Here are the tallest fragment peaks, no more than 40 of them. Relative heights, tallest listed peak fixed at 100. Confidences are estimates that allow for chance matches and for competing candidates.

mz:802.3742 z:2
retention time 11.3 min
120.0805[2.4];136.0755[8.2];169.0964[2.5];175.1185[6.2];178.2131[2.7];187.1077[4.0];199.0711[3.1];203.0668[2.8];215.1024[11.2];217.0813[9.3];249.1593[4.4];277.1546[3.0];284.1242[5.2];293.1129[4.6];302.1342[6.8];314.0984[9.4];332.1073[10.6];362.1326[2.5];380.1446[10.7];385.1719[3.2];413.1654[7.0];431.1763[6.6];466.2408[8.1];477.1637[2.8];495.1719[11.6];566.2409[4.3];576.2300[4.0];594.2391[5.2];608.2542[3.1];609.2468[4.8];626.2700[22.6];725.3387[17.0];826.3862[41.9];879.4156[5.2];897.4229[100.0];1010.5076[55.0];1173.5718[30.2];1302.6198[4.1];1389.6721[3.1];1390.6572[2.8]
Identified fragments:
y1	175.1185
y4	466.2408
y5	626.2700
y6	725.3387
y7	826.3862
y8	897.4229
y9	1010.5076
y10	1173.5718
y11	1302.6198
b2	215.1024
b3	302.1342
b4	431.1763
b5	594.2391
b8	879.4156
y5-H2O	608.2542
y5-NH3	609.2468
b3-H2O	284.1242
b4-H2O	413.1654
b5-H2O	576.2300
a2	187.1077
a5	566.2409
int SE-H2O	199.0711
int DS	203.0668
int SE	217.0813
int YI-CO	249.1593
int YI	277.1546
int EY	293.1129
int DSE-H2O	314.0984
int DSE	332.1073
int SEY-H2O	362.1326
int SEY	380.1446
int DSEY	495.1719
immonium F	120.0805
immonium Y	136.0755
Peptide matches:
  VDSEYIATVC[+57.0215]GSFR [very high, 99%]
PTMs: carbamidomethylation on C10; Elemental formula: C69H106N18O24S; Theoretical neutral mass: 1602.7348 Da; Mass error: -0.6 ppm; Share of listed intensity explained: 96%; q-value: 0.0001; Measured neutral mass: 1602.734 Da; Stretches of unproven order: V1-D2, G11-F13

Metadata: Conditions of this sample: material: cells. Proteins were subjected to digestion with trypsin. Source instrument: Orbitrap Fusion Lumos.